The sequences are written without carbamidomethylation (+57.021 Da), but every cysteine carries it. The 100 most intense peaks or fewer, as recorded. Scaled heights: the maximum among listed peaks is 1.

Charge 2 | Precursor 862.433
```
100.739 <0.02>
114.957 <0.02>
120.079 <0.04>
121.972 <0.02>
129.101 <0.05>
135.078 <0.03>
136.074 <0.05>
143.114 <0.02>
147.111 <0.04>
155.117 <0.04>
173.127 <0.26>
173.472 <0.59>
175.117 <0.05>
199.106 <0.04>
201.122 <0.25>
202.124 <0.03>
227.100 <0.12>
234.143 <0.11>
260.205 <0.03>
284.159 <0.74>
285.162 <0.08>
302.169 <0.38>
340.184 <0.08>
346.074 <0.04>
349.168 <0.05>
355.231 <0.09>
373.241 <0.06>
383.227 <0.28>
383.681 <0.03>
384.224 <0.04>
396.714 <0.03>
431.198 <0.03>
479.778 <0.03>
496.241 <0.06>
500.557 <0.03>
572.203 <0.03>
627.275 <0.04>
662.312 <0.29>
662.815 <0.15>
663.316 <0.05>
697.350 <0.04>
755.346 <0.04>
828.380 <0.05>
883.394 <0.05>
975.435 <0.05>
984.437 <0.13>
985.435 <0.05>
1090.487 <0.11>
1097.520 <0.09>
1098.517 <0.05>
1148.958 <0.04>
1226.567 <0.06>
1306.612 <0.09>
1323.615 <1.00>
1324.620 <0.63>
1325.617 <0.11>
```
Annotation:
1323.615: y11
284.159: b3-H2O
1324.620: y11 M+1
302.169: b3
662.312: y11²⁺
383.227: b4-H2O
173.127: a2
201.122: b2
662.815: y11²⁺ M+1
984.437: y8
227.100: internal-PE
1325.617: y11 M+2
234.143: y2
1097.520: y9
285.162: b3-H2O M+1
340.184: internal-PEL
1226.567: y10
496.241: y4
985.435: y8 M+1
349.168: y3
129.101: y1-H2O
883.394: y7
663.316: y11²⁺ M+2
1098.517: y9 M+1
697.350: internal-PELTQQ
147.111: y1
199.106: internal-PE-CO
120.079: immonium F
627.275: y5
202.124: b2 M+1
Proposed peptides:
1) SLTVPELTQQMFDSK 99%
Modified residues: none
Elemental formula: C75H122N18O26S
Theoretical neutral mass: 1722.8498 Da
Share of listed intensity explained: 76%
Cleavages seen: 12 of 14
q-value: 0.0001
Source protein: Tubulin beta chain (ROHU_036314, A0A498NCP9)
Protein's organism: Labeo rohita
Observed mass: 1722.851 Da
Residues the ladder does not order: S1-L2

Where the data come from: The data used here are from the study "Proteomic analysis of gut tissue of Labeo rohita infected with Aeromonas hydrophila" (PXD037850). The sample under study is from Labeo rohita. Conditions of this sample: material: intestine tissue; treatment: vehicle (PBS injection); time: 48 hours post infection. Digestion: trypsin. Note that the data were acquired on Orbitrap Fusion with HCD fragmentation.